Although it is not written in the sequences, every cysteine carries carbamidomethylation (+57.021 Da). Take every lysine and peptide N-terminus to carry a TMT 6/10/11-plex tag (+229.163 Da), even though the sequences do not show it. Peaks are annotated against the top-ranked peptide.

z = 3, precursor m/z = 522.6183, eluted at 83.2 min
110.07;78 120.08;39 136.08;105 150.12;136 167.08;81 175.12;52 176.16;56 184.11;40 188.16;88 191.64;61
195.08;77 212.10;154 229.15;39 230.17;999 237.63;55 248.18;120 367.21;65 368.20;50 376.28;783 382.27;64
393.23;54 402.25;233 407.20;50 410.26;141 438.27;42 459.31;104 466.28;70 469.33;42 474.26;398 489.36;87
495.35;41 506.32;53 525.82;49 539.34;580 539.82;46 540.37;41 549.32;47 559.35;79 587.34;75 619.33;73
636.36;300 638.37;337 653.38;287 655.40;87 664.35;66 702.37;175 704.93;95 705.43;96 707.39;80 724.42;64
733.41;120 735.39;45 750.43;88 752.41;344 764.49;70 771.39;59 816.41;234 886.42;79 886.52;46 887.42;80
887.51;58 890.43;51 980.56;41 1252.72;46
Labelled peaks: 376.28 y1 +K; 539.34 y2 +Y; 653.38 y3 +N; 750.43 y4 +P; 474.26 b2 +PM(+15.99); 587.34 b3 +I; 702.37 b4 +D; 816.41 b5 +N; 636.36 y3-17; 733.41 y4-17; 367.21 y4-17^2+; 410.26 b2-64; 638.37 b4-64; 752.41 b5-64; 559.35 a3; 136.08 imm. Y; 230.17 whole tag
Sequence: PM(+15.99)IDNPNYK (prob. 0.75); or P(+15.99)MIDNPNYK (prob. 0.20)
Observed mass: 1564.833 Da

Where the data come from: This sample is of Sus scrofa domesticus origin. Recorded for this sample: material: lung tissue; tmt mix: control and hydrogen sulfide inhalation lung samples; fraction: fraction 4. The sample was digested using trypsin. Note that the data were acquired on Orbitrap Fusion Lumos with HCD fragmentation.